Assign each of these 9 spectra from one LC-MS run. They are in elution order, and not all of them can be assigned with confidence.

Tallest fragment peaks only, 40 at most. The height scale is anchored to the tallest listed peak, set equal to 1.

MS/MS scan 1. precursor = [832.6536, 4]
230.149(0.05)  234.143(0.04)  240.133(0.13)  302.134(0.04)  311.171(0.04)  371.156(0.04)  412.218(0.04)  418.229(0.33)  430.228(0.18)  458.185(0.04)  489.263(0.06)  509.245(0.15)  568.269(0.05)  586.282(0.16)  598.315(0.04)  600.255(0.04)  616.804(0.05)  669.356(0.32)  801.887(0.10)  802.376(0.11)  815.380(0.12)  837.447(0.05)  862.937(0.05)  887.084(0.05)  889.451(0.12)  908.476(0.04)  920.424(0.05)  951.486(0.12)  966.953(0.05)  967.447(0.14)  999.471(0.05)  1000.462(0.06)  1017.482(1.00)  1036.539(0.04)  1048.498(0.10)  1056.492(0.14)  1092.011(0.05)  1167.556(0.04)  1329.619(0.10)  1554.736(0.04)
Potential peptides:
- KTEAPAAPAAQETKSDGAPASDSKPGSSEAAPSSK isolated at M+1 (0.90)
PTMs: none; Bond coverage: 15 of 34; Order not shown by the fragments: K1-T2, E3-A4, P5-A6, P8-A9, E12-K14, S15-A18, P19-D22, S23-K24, G26-A30, P32-S33, S34-K35
Peak assignments:
ion	m/z
b2	230.149
y2	234.143
int(APA)	240.133
int(TEA)	302.134
int(APAA)	311.171
int(PASD)	371.156
b4-18	412.218
y4	418.229
b4	430.228
int(PASDS)	458.185
y5	489.263
y11(2+)	509.245
int(PASDSK)	586.282
b6	598.315
y13(2+)	616.804
b7	669.356
y17(2+)	801.887
b9	837.447
b18(2+)	862.937
b10	908.476
y10	920.424
y21(2+)	966.953
y21(2+) 13C	967.447
y11-18	999.471
y11-17	1000.462
y11	1017.482
b11	1036.539
y28(2+)	1329.619

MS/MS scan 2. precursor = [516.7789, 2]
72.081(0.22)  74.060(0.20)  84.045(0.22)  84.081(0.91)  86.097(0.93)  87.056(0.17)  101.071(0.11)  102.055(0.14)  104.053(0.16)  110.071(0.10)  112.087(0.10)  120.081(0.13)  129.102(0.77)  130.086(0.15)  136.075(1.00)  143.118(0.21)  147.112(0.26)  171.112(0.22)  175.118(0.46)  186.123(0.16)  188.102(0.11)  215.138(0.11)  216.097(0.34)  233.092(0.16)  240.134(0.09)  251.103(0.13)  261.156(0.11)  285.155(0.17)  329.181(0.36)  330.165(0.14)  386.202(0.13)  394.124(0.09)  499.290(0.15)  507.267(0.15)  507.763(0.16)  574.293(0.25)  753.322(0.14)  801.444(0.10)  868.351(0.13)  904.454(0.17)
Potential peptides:
- KCAADLGLNK (0.85)
PTMs: none; Bond coverage: 5 of 9; Order not shown by the fragments: A3-G7
Peak assignments:
ion	m/z
immonium K-17	84.081
immonium L/I	86.097
immonium N	87.056
y1-18	129.102
y1-17	130.086
y1	147.112
y2	261.156
b7(2+)	330.165
y8	801.444
y9	904.454

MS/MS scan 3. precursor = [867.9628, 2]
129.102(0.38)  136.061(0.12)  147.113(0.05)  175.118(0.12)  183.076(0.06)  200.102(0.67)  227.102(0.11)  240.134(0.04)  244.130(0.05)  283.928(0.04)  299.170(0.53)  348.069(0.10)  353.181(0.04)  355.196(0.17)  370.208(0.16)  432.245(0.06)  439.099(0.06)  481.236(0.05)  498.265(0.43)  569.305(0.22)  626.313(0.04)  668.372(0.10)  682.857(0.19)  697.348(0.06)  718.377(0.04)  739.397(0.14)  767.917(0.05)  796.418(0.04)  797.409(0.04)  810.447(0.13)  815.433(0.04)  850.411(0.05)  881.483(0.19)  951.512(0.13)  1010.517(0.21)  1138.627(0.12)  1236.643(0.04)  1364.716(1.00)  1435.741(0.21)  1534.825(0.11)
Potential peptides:
- AQVAPEKEAAAVAPPER isolated at M+1 (0.99)
PTMs: none; Bond coverage: 12 of 16; Source protein: Protein phosphatase 1 regulatory subunit 9B (PPP1R9B, F7G993); Taxon: Macaca mulatta; Order not shown by the fragments: A1-Q2, P5-E6, P14-E16
Peak assignments:
ion	m/z
y1	175.118
b2-17	183.076
b2	200.102
int(PE)	227.102
b3	299.170
b4-17	353.181
int(PEK)	355.196
b4	370.208
y9-18(2+)	432.245
y4-17	481.236
y4	498.265
y5	569.305
int(PEKEAA)	626.313
y6	668.372
y13(2+)	682.857
y14(2+)	718.377
y7	739.397
y15(2+)	767.917
y8	810.447
y9	881.483
y10	1010.517
y11	1138.627
b13	1236.643
y13	1364.716
y14	1435.741
y15	1534.825

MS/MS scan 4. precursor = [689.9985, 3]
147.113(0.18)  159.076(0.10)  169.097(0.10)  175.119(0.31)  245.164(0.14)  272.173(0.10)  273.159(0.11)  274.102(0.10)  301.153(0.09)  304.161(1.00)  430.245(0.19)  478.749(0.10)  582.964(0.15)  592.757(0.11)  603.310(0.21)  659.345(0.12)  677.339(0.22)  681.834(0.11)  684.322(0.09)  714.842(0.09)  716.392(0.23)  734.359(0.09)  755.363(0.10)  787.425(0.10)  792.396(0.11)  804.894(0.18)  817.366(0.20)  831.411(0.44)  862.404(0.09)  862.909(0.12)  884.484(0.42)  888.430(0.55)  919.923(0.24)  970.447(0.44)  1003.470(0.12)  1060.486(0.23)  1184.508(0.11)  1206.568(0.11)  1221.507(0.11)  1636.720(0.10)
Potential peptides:
- KTDDVEATSSQPALALDER plus a sodium ion in place of a proton (+21.982 Da), site not determined (0.90)
Peak assignments:
ion	m/z
int(PA)	169.097
y1	175.119
y2	304.161
b11(2+)	592.757
y5	603.310
prec-17(3+)	684.322
y6	716.392
y14(2+)	755.363
y7	787.425
y15(2+)	804.894
y16(2+)	862.404
y16(2+) 13C	862.909
y8	884.484
y17(2+)	919.923
y18(2+)	970.447
b11	1184.508

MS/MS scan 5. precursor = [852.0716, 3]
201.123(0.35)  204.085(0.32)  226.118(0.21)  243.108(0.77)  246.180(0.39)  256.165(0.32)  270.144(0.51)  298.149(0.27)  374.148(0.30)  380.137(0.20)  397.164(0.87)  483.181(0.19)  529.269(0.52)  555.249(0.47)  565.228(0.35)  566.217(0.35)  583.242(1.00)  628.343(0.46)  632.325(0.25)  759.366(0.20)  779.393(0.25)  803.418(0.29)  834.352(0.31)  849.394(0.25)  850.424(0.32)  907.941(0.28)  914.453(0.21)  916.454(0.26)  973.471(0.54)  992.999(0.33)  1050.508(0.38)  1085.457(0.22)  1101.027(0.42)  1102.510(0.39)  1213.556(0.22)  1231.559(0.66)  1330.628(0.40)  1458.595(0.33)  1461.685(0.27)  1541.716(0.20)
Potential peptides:
- IKAVT[Phospho]QKGN[Deamidated]AMVEEGHFAAEDVK isolated at M+1 (0.65)
- IKAVT[Phospho]Q[Deamidated]KGNAMVEEGHFAAEDVK isolated at M+1 (0.20)
- IKAVT[Phospho]QKGNAMVEEGHFAAEDVK isolated at M+2 (0.05)
A deamidated peptide is hard to tell from a heavier isotope of the unmodified one.
Peak assignments, taking the likeliest candidate:
ion	m/z
y2	246.180
y6	632.325
y7	779.393
y8	916.454
y9	973.471
y10	1102.510
y11-18	1213.556
y11	1231.559
y12	1330.628
y13	1461.685

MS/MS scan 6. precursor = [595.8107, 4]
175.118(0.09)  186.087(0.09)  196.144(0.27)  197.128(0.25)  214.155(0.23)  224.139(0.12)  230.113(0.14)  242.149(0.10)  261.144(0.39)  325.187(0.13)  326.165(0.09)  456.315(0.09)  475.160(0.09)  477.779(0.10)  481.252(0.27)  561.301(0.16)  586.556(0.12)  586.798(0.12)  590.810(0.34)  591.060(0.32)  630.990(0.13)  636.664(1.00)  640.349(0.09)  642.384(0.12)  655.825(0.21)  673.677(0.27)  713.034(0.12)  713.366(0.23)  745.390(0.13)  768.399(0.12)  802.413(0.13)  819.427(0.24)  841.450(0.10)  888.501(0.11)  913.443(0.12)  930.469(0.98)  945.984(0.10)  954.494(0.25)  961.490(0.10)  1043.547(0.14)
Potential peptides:
- QLTQ[Deamidated]PETHFGREPAATVSRPR isolated at M+1 (0.45)
- QLTQPETHFGREPAATVSRPR isolated at M+2 (0.15)
A deamidated peptide is hard to tell from a heavier isotope of the unmodified one.
Peak assignments, taking the likeliest candidate:
ion	m/z
y1	175.118
a2	214.155
b2-18	224.139
b2	242.149
b3-18	325.187
b3-17	326.165
y9(2+)	477.779
y15(3+)	561.301
prec-18(4+)	591.060
y17(3+)	636.664
y12-17(2+)	640.349
y19(3+)	713.366
y15(2+)	841.450
y17-17(2+)	945.984
y17(2+)	954.494

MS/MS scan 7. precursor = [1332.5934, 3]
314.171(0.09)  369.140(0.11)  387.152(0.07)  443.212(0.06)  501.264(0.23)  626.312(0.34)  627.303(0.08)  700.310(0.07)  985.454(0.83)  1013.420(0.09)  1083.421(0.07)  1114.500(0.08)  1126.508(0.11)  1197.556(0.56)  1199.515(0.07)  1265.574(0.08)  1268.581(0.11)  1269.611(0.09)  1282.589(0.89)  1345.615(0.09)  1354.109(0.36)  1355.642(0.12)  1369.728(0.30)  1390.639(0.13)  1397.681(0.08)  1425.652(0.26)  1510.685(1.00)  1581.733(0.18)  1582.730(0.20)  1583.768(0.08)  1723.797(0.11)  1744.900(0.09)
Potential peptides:
- LEAEGEAMEDAAAPGDDRGGTQELAPMPAEPFDNTTYK isolated at M+1 (0.90)
PTMs: none; Bond coverage: 10 of 37; Source protein: NADH dehydrogenase [ubiquinone] flavoprotein 3, mitochondrial isoform a (NDUFV3, H9FUU3); Taxon: Macaca mulatta; Order not shown by the fragments: L1-A3, G5-A7, M8-A13, P14-L24, P26-M27, P28-A29, P31-D33, N34-K38
Peak assignments:
ion	m/z
b3	314.171
int(EAEG)	387.152
b4	443.212
y5	626.312
b7	700.310
y8	985.454
b21-18(2+)	1013.420
y9	1114.500
y11-17	1265.574
y23-17(2+)	1268.581
y11	1282.589
y25-17(2+)	1345.615
y25(2+)	1354.109
y13	1510.685
y14	1581.733
y14 13C	1582.730

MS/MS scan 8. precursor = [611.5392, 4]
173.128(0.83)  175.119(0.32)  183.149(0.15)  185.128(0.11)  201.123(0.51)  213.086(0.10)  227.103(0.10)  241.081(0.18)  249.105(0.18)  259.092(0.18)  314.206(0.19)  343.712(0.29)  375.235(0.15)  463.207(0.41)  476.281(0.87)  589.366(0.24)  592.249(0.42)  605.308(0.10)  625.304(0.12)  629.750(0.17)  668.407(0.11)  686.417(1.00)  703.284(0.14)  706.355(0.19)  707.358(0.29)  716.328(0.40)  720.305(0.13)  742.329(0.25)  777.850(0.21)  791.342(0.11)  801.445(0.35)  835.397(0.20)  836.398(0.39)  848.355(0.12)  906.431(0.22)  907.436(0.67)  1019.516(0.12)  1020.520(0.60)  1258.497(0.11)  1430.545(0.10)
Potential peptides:
- GDPEKEEEEEEELVDPLTTVR (0.90)
PTMs: none; Bond coverage: 7 of 20; Order not shown by the fragments: G1-E12, L13-V14, T19-V20
Peak assignments:
ion	m/z
y1	175.119
y6(2+)	343.712
y3	375.235
y4	476.281
y5	589.366
y6-18	668.407
y6	686.417
int(PEKEEE)	742.329
y7	801.445
b12	1430.545

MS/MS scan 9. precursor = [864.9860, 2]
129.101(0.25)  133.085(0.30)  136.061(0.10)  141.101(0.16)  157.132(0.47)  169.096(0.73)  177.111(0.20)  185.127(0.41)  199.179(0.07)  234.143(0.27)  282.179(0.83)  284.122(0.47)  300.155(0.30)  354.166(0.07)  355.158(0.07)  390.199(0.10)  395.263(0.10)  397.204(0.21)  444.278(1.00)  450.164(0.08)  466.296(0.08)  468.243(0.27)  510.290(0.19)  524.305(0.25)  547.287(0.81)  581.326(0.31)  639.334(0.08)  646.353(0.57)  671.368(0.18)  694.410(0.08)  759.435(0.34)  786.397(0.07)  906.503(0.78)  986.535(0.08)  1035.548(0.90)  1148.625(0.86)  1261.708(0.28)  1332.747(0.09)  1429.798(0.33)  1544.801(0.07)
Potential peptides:
- ALDPALLEFLVCPLSK (0.99)
PTMs: none; Bond coverage: 12 of 15; Order not shown by the fragments: A1-L2, P13-L14, S15-K16
Peak assignments:
ion	m/z
y1-18	129.101
int(PA-28)	141.101
a2	157.132
int(PA)	169.096
b2	185.127
y2	234.143
int(PAL)	282.179
int(DPA)	284.122
b3	300.155
int(LEF)	390.199
int(PALL)	395.263
b4	397.204
y4	444.278
b5	468.243
int(PALLE)	524.305
y5	547.287
b6	581.326
y6	646.353
int(PALLEF)	671.368
b7	694.410
y7	759.435
y8	906.503
y9	1035.548
y10	1148.625
y11	1261.708
y12	1332.747
y13	1429.798

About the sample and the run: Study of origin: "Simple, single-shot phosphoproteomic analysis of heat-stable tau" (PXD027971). The study covers Macaca mulatta and Rattus norvegicus. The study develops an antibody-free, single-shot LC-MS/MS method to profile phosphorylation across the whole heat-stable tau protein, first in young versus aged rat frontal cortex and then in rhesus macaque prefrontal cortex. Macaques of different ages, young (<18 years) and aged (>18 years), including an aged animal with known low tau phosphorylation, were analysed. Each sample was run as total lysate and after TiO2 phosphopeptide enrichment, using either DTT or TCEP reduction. Heat-stable (boiled, high salt, beta-mercaptoethanol) brain lysate; DTT or TCEP reduction, iodoacetamide alkylation, trypsin digestion, C18 desalting; total or TiO2-enriched phosphopeptides; nanoAcquity C18 140 min gradient, Q Exactive Plus, top-20 DDA HCD. Experimental condition: material: dorsolateral prefrontal cortex; time: 28.6 years of age; age group: aged; extract: heat-stable fraction, total lysate (unenriched). Proteolysis was carried out with trypsin.